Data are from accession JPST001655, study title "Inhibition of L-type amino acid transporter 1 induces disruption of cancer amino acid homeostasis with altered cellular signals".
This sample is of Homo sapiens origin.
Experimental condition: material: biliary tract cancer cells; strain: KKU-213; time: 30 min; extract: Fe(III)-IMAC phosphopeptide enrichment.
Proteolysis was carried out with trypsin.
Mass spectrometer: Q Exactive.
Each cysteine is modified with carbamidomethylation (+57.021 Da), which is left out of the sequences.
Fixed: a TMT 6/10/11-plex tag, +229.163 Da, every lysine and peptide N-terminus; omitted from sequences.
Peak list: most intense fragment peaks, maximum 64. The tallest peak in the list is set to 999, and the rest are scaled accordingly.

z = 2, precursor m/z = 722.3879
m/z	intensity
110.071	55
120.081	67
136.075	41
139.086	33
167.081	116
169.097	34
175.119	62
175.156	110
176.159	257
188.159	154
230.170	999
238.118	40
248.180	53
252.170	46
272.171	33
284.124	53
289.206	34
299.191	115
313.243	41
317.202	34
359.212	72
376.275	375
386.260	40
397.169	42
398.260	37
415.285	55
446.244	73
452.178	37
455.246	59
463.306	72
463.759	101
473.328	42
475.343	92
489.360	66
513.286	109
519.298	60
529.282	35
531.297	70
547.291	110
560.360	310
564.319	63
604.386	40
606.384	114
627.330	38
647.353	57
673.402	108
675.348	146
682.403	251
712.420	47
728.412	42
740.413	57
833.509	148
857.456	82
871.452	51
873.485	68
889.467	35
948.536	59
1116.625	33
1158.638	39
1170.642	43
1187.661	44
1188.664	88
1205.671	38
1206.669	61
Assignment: S[Phospho]VDGGLMVK
Estimated probability: 0.99
Formula: C54[13C]8H109N12[15N]2O20PS | Precursor error: +0.2 ppm | Bonds covered: 6 of 8 | Source protein: Afadin (AFDN, P55196) | Location: 512-520 | Organism: Homo sapiens
Peak identities:
230.170  intact tag
376.275  y1
397.169  b1
398.260  b2-98
475.343  y2
513.286  b3-98
606.384  y3
627.330  b5-98
673.402  precursor-98(2+)
740.413  b6-98
833.509  y6
871.452  b7-98
948.536  y7